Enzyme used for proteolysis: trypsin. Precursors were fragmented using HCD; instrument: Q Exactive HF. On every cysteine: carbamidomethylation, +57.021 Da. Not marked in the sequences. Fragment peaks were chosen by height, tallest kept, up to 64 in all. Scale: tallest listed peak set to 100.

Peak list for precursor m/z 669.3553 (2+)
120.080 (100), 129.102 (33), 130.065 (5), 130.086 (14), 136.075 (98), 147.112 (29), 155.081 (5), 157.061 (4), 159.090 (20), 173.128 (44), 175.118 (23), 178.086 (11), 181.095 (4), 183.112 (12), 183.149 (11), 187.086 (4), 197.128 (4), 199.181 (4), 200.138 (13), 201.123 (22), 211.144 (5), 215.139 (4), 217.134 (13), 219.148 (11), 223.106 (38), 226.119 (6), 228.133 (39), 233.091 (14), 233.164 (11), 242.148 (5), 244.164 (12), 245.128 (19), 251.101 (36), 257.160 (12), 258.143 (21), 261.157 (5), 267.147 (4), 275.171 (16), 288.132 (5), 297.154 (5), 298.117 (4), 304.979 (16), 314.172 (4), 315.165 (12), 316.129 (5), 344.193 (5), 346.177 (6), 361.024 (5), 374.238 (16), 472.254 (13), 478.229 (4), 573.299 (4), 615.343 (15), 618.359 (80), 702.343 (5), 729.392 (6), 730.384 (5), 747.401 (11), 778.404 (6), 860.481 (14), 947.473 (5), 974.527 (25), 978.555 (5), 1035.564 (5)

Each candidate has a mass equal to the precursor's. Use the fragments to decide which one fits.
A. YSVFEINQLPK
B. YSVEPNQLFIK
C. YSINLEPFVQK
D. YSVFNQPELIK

Answer: C

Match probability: 0.99
Matched peaks: 120.080 F immonium, 129.102 y1-H2O, 130.086 y1-NH3, 136.075 Y immonium, 147.112 y1, 173.128 SI-CO internal, 183.112 SI-H2O internal, 200.138 IN-CO internal, 201.123 SI internal, 217.134 PF-CO internal, 223.106 a2, 228.133 IN internal, 233.091 b2-H2O, 245.128 PF internal, 251.101 b2, 257.160 y2-H2O, 258.143 y2-NH3, 275.171 y2, 297.154 SIN-H2O internal, 315.165 SIN internal, 344.193 PFV internal, 346.177 b3-H2O, 374.238 y3, 472.254 PFVQ internal, 478.229 b4, 573.299 b5-H2O, 618.359 y5, 702.343 b6-H2O, 729.392 y6-H2O, 747.401 y6, 860.481 y7, 974.527 y8